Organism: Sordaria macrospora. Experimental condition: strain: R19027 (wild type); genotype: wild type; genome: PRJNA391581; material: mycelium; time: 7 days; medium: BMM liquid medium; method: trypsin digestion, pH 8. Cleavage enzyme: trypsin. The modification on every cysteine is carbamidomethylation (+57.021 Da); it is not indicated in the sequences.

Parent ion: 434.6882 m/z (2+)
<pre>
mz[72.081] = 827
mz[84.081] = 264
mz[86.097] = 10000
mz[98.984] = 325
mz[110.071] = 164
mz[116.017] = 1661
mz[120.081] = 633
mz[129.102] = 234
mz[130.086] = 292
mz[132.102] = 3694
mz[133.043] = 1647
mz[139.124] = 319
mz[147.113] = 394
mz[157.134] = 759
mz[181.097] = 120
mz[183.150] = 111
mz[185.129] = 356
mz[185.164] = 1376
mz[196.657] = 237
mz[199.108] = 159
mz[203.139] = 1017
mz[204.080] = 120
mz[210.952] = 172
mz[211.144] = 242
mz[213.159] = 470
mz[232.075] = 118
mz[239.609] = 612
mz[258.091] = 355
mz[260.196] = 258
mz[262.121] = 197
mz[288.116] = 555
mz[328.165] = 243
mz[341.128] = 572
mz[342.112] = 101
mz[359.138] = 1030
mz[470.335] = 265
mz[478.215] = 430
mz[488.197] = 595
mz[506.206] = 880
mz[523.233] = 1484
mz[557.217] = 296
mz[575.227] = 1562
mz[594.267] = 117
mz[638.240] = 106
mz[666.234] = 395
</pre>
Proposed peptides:
1. CPTFCAL 0.95
Modified residues: only the fixed ones
Calculated mass: 867.3619 Da
Error: -0.1 ppm
Explained intensity: 62%
Cleavages seen: 5 of 6
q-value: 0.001
Protein match: Glucose-6-phosphate 1-dehydrogenase (SMACR_04606, A0A8S8ZYY3)
Precursor neutral mass: 867.362 Da
Cleavage: one end was not made by the enzyme
Stretches of unproven order: C1-P2
Peak identities: y1 132.102, y2 203.139, b2 258.091, b3 359.138, b4 506.206, b5 666.234, y2-H2O 185.129, b3-H2O 341.128, b4-H2O 488.197, a1 133.043, a4 478.215, a5 638.240, internal PT-H2O 181.097, internal PT 199.108, internal CA-CO 204.080, internal CA 232.075, Imm-L/I 86.097, Imm-F 120.081